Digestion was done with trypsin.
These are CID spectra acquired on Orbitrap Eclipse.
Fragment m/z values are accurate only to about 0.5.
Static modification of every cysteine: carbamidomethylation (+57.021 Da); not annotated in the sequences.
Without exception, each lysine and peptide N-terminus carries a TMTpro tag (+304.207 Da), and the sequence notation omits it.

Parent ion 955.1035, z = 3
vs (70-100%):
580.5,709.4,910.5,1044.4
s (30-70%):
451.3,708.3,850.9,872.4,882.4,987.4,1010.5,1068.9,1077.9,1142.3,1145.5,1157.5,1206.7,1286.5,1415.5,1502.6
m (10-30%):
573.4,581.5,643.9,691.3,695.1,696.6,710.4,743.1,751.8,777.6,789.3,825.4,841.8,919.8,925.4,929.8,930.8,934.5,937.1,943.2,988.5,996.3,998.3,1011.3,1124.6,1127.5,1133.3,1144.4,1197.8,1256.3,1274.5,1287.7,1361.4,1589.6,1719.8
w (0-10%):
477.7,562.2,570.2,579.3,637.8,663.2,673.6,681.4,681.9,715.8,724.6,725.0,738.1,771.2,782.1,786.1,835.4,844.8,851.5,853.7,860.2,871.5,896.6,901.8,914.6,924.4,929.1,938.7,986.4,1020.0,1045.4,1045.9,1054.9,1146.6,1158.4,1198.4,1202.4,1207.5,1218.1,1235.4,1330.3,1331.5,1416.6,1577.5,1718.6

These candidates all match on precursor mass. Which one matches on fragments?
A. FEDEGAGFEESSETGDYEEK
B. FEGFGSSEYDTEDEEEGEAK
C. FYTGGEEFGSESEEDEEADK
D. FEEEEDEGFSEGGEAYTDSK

A.

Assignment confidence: very high, 99%
Assigned peaks: 1044.4 -> y6, 709.4 -> y3, 580.5 -> y2, 910.5 -> b14(2+), 1157.5 -> b8, 987.4 -> y5, 1145.5 -> y7, 1077.9 -> b17(2+), 872.4 -> y4, 451.3 -> y1, 1286.5 -> b9, 850.9 -> b13-18(2+), 1415.5 -> b10, 1068.9 -> b17-18(2+), 1502.6 -> b11, 708.3 -> b10(2+), 1142.3 -> b18(2+) or y18(2+), 882.4 -> b5, 1010.5 -> b7, 1206.7 -> y19(2+), 929.8 -> b15-18(2+), 825.4 -> b4, 751.8 -> b11(2+), 996.3 -> b16(2+), 643.9 -> b9(2+), 1274.5 -> y8, 1127.5 -> y7-18, 581.5 -> y2 iso1, 710.4 -> y3 iso1, 573.4 -> y7(2+), 1589.6 -> b12, 789.3 -> y11(2+), 925.4 -> a6, 691.3 -> y3-18, 988.5 -> y5 iso1, 1416.6 -> b10 iso1, 1020.0 -> y16(2+), 715.8 -> y10-18(2+), 860.2 -> b13(2+), 637.8 -> y8(2+), 1146.6 -> y7 iso1, 562.2 -> y2-18, 1045.4 -> y6 iso1, 1718.6 -> b13, 725.0 -> y10(2+), 681.4 -> y9(2+), 1158.4 -> b8 iso1, 853.7 -> y12(2+)